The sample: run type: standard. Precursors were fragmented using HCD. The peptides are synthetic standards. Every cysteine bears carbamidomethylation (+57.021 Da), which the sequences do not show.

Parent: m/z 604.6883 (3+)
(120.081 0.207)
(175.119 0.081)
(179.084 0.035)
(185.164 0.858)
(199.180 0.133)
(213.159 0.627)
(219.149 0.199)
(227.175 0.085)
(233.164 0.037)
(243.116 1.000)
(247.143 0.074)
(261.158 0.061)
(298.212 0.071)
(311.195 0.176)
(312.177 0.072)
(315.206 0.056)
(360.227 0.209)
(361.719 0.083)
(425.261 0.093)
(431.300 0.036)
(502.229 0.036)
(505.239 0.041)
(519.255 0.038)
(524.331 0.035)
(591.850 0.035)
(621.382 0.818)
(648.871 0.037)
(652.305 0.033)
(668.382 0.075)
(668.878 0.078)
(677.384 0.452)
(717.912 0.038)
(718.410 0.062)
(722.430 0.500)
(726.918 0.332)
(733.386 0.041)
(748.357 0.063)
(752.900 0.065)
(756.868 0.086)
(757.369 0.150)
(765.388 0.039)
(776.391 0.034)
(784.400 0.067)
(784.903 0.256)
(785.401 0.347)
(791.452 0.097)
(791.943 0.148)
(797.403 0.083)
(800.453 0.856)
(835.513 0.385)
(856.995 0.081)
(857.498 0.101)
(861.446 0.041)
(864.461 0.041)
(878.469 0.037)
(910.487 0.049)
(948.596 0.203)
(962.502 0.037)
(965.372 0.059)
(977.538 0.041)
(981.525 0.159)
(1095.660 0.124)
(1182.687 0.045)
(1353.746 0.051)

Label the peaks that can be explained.
185.164 [a2] | 800.453 [y14^2] | 621.382 [y5] | 213.159 [b2] | 722.430 [y6] | 677.384 [y12^2] | 835.513 [y7] | 726.918 [y13^2] | 360.227 [b3] | 120.081 [Imm-F] | 948.596 [y8] | 219.149 [int FV-CO] | 311.195 [y5^2] | 791.943 [y14-NH3^2] | 199.180 [int LL-CO] | 1095.660 [y9] | 857.498 [y15^2+i] | 791.452 [y14-H2O^2] | 425.261 [y3] | 227.175 [int LL] | 361.719 [y6^2] | 856.995 [y15^2] | 175.119 [y1] | 668.878 [y12-H2O^2+i] | 668.382 [y12-H2O^2] | 247.143 [int FV] | 312.177 [y2] | 718.410 [y13-NH3^2] | 261.158 [int LF] | 1182.687 [y10] | 977.538 [b9] | 864.461 [b8] | 717.912 [y13-H2O^2] | 233.164 [int LF-CO] | 648.871 [y11^2] | 524.331 [y4] | 591.850 [y10^2]

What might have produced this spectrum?
VLFVGNSFLLTPVLHR - high